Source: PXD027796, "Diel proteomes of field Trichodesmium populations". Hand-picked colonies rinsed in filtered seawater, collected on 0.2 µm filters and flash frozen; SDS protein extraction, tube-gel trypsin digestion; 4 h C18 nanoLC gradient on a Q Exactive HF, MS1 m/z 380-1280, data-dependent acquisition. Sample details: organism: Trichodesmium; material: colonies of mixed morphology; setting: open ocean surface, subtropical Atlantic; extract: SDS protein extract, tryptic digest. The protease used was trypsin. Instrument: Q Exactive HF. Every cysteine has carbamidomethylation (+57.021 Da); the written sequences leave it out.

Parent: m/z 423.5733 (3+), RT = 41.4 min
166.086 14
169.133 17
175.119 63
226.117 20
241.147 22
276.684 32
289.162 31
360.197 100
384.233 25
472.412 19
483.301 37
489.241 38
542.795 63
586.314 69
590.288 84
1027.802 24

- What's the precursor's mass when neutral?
  1267.698 Da = 3 × (m/z − 1.00728).

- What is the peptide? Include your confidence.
  VQRVPVTEAGGR
ID confidence: confident, 99%

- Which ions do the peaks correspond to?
  y1 = 175.119, y3 = 289.162, y4 = 360.197, b3 = 384.233, b4 = 483.301, y5 = 489.241, y6 = 590.288

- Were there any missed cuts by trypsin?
  The chain stayed uncut after R3, which makes 1.